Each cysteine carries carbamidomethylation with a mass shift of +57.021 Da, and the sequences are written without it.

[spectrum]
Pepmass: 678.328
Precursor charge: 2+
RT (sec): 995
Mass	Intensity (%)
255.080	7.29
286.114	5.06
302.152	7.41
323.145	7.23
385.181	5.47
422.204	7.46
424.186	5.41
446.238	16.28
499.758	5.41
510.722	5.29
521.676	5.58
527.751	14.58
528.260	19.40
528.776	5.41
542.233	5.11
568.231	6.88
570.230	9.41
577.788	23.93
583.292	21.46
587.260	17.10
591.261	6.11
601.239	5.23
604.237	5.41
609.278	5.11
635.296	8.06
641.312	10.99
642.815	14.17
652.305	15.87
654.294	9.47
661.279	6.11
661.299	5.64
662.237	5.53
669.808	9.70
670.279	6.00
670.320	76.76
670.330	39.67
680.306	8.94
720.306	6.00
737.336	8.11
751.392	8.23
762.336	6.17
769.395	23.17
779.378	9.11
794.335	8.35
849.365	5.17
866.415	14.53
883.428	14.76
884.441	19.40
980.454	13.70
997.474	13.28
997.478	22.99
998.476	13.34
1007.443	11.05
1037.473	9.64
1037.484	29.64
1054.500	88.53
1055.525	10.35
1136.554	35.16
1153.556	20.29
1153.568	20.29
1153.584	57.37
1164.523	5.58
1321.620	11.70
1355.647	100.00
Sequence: AMVGNNVSHANNK [99%]
Mods: none
Calculated monoisotopic mass: 1354.6412 Da
Bonds covered: 9 of 12
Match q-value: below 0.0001
Species: Chryseobacterium nematophagum
Order not shown by the fragments: A10-K13
Explained peaks: precursor 1355.647 | y10 1054.500 | y6 670.330 | y11-NH3 1136.554 | y7 769.395 | y9 997.478 | y5 583.292 | y11 1153.568 | b6 587.260 | y4 446.238 | y6-H2O 652.305 | y8 883.428 | y10++ 527.751 | y8-NH3 866.415 | y12++ 642.815 | y9-NH3 980.454 | y9 iso1 998.476 | precursor-NH3++ 669.808 | y10-NH3 1037.473 | b6-NH3 570.230 | y7-H2O 751.392 | b3 302.152 | HAN internal 323.145 | VGNN internal 385.181 | GNN internal 286.114

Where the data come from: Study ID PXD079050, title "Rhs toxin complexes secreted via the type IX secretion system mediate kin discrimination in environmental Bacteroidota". The origin of the sample is Chryseobacterium nematophagum. Experimental condition: material: culture supernatant (secreted proteins); time: overnight culture; extract: TCA precipitation. The proteins were cleaved with trypsin. The experiment used timsTOF HT as its mass spectrometer.